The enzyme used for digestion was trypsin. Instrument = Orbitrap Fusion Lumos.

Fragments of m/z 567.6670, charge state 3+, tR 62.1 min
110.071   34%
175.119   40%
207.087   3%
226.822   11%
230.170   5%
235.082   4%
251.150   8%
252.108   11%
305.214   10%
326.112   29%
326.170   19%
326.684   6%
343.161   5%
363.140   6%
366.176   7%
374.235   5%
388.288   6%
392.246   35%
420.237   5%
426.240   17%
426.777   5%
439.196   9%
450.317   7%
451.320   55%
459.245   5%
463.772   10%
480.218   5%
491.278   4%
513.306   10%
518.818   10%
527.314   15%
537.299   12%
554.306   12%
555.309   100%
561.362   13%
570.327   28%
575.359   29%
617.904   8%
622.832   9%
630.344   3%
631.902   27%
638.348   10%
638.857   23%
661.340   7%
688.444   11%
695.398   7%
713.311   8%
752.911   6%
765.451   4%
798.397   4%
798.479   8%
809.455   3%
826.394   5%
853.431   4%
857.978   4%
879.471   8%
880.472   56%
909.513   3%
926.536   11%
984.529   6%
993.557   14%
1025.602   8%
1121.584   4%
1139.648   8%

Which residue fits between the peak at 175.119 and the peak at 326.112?
The observed gap, 150.993, agrees with the residue mass of cysteine (C) with trioxidation, 150.994.

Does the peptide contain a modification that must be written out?
Modified: yes (a TMTpro tag on the N-terminus, a TMTpro tag on K2 and trioxidation on C8).

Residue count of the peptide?
Length: 9 residues.

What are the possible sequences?
  (+304.21)-DK(+304.21)PSLIIC(+47.98)R (probable)

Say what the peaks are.
175.119: y1, 326.112: y2, 439.196: y3, 420.237: b1, 426.777: b2^2, 518.818: b4^2, 575.359: b5^2, 631.902: b6^2, 688.444: b7^2, 392.246: a1, 305.214: cleaved tag

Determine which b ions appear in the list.
b1, b2, b4, b5, b6 and b7.

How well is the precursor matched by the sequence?
The calculated m/z is 567.6669, so the error is +0.2 ppm.

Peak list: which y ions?
y1, y2 and y3.

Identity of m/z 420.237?
m/z 420.237 is identified as b1, representing the first residue (D), charge 1+.